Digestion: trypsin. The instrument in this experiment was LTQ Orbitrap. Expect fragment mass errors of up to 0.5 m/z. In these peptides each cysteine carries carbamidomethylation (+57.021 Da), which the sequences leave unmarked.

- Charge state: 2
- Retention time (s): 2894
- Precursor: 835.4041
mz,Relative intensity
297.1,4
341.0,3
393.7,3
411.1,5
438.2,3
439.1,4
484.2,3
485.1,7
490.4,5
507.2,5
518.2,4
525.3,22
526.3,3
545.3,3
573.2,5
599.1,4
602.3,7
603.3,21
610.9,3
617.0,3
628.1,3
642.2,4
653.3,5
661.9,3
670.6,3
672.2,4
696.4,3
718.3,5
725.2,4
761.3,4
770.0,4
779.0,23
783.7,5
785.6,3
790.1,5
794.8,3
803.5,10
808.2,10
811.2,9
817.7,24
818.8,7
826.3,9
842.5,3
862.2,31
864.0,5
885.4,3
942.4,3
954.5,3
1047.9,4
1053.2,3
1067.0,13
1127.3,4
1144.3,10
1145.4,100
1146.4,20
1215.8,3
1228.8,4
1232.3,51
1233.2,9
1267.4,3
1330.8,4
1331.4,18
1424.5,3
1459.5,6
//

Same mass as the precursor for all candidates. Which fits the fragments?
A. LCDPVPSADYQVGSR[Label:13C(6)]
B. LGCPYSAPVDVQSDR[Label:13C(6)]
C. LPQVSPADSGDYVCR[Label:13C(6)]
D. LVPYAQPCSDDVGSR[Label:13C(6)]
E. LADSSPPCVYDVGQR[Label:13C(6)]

Choice C (LPQVSPADSGDYVCR[Label:13C(6)]).

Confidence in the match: 99%
Marked peaks:
y2	341.0
y4	603.3
y5	718.3
y7	862.2
y10	1145.4
y10++	573.2
y11	1232.3
y12	1331.4
y13	1459.5
y14++	779.0
b4	438.2
b5	525.3
b8	808.2
y10-H2O	1127.3
b5-H2O	507.2
b8-H2O	790.1
prec-H2O++	826.3
b5 isotope	526.3
y10 isotope	1146.4
y11 isotope	1233.2